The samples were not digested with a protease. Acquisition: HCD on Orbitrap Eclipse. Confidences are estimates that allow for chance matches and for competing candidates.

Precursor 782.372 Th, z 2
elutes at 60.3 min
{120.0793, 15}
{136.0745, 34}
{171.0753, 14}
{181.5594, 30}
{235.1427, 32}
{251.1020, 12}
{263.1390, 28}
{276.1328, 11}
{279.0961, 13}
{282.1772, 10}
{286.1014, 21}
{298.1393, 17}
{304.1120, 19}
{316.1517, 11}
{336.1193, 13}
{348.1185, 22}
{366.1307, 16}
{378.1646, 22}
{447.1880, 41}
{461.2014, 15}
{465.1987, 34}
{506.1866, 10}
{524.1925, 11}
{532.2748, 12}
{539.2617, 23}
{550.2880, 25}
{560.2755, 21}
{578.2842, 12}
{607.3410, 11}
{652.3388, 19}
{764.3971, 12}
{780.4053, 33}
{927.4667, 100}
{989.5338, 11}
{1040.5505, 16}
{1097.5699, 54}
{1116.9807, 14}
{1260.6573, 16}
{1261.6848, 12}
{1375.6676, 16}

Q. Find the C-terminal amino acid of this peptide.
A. Tyrosine, i.e. Y.

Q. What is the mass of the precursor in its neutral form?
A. By the relation M = (m/z − 1.00728) × 2, M is 1562.729 Da.

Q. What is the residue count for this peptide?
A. The peptide has 13 residues.

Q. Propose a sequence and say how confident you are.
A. STDYGIFQINSRY (near certain, 99%)

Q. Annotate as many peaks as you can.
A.
ion	m/z
y7	927.4667
y9	1097.5699
immonium Y	136.0745
y6	780.4053
y4	539.2617
b3-H2O	286.1014
b3	304.1120
y5	652.3388
y10	1260.6573
y11	1375.6676
y8	1040.5505
immonium F	120.0793
b2-H2O	171.0753
internal DY	279.0961
internal DYG	336.1193
internal DY-CO	251.1020
internal FQ	276.1328
b5	524.1925
b5-H2O	506.1866

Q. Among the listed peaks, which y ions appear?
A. y4, y5, y6, y7, y8, y9, y10 and y11.

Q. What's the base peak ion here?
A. m/z 927.4667 = y7; the last 7 residues (FQINSRY), charge 1+.

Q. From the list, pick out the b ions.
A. b3 and b5.